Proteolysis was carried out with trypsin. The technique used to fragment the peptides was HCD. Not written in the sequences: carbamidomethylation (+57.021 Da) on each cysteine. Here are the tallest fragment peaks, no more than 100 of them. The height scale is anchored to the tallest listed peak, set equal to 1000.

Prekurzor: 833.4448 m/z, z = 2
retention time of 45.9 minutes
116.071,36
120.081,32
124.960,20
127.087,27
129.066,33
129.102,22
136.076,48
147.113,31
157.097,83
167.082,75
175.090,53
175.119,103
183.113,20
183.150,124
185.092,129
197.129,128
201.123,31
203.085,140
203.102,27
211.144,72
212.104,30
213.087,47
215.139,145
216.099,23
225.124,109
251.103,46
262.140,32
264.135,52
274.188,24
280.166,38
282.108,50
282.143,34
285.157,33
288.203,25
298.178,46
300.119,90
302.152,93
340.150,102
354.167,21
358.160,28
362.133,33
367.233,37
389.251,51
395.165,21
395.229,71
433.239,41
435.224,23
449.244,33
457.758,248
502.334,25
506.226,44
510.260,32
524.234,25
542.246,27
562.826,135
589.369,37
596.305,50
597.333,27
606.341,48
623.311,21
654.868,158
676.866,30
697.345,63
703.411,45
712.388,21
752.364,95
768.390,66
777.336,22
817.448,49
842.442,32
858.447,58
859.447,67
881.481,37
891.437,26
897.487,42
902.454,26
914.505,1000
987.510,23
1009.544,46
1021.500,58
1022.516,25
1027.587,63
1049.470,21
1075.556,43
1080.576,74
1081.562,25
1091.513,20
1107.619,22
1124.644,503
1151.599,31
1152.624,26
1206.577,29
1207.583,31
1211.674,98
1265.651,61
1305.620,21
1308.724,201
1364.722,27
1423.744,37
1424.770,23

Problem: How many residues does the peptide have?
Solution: Residues: 15.

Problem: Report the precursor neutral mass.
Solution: 1664.875 Da, the result of (m/z minus 1.00728) times 2.

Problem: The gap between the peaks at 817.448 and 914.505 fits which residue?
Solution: They sit 97.057 apart, and that matches proline (P) (residue mass 97.053).

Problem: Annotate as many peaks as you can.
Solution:
914.505 → y8
1124.644 → y10
457.758 → y8²⁺
1308.724 → y12
654.868 → y12²⁺
215.139 → a2
562.826 → y10²⁺
185.092 → internal PS
183.150 → internal PL-CO
225.124 → b2-H2O
175.119 → y1
340.150 → b3-H2O
1211.674 → y11
300.119 → internal DPS
157.097 → internal PS-CO
167.082 → internal PS-H2O
211.144 → internal PL
395.229 → internal PSPL
1027.587 → y9
264.135 → internal PSP-H2O
389.251 → y3
282.108 → internal DPS-H2O
817.448 → y7
606.341 → y11²⁺
213.087 → internal DP
298.178 → internal SPL
703.411 → y6
897.487 → y8-NH3
280.166 → internal SPL-H2O
589.369 → y5
1423.744 → y13
282.143 → internal PSP
449.244 → y8-NH3²⁺
201.123 → internal SI
212.104 → internal PN
358.160 → b3
597.333 → y11-H2O²⁺
542.246 → b5
288.203 → y2
502.334 → y4
524.234 → b5-H2O
1107.619 → y10-NH3
712.388 → y13²⁺
623.311 → internal PLPNNS
183.113 → internal SI-H2O

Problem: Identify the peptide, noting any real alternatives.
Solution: EIDPSPLPNNSITIR - 0.99

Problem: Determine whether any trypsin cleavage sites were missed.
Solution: No, none.

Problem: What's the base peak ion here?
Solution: The peak at m/z 914.505 is assigned to y8, which represents the last 8 residues (PNNSITIR), charge 1+.

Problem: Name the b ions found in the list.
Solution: b3 and b5.